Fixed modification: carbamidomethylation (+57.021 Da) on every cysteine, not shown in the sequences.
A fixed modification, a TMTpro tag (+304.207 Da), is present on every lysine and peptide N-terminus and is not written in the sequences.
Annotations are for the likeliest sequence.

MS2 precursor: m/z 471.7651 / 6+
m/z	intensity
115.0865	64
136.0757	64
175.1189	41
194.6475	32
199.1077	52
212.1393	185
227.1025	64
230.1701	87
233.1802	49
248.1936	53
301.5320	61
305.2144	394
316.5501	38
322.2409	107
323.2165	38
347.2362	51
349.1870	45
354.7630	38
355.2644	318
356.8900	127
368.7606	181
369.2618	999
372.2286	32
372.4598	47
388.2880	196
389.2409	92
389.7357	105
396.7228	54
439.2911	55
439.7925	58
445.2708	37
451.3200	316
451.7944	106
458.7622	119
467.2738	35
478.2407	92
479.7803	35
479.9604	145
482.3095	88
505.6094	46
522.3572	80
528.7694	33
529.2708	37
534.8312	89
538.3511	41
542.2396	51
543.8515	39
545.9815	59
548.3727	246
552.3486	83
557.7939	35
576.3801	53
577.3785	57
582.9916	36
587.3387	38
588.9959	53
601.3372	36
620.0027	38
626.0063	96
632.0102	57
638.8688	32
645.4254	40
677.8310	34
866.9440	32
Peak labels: 451.3200 -> y(1) | 522.3572 -> y(2) | 479.9604 -> y(7)^3 | 369.2618 -> b(1)^2 | 482.3095 -> b(3)^2 | 305.2144 -> cleaved tag
Top candidate: KPEEES[Phospho]PRKDDAK, strong, 90%
Molecular formula: C95[13C]28H206N23[15N]8O40P | Calculated mass: 2824.5478 Da | Explained intensity: 33% | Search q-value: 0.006 | Taxon: Homo sapiens | Order not fixed by the main ion series: P2-E3, E4-S6, P7-D11

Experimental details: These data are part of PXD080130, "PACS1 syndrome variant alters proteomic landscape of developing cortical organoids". The biological material was derived from Homo sapiens. Conditions of this sample: material: cortical organoids. Enzymatic digestion was performed using trypsin. Precursors were fragmented using HCD; instrument: Orbitrap Fusion Lumos.